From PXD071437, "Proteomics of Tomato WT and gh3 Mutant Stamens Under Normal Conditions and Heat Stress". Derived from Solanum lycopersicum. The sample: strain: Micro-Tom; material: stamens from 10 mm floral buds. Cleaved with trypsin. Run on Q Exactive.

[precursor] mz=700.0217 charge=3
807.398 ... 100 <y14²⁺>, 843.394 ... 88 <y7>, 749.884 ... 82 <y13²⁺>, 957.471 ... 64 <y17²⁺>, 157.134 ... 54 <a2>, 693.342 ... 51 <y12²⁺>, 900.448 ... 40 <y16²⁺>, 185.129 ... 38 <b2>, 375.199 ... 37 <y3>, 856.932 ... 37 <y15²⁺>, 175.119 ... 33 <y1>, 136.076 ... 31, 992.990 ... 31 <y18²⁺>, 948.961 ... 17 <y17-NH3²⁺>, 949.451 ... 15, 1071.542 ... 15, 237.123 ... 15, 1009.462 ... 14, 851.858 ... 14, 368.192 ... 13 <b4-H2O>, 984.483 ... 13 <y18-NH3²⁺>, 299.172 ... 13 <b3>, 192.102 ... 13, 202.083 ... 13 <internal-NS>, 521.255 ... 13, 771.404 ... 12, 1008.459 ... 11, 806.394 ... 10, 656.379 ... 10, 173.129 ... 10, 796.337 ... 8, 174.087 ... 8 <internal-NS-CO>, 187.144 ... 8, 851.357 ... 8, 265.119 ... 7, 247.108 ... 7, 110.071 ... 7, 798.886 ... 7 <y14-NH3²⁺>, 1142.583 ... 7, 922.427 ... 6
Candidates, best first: {"LANSVDLGTLRDPQQDAER": "very strong"}
PTMs: none
Formula: C86H144N28O33
Theoretical neutral mass: 2097.0451 Da
Intensity explained: 75%
Backbone bonds with an ion: 10 of 18
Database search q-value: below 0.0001
Organism: Solanum lycopersicum
Stretches of unproven order: G8-D12, P13-D16, A17-E18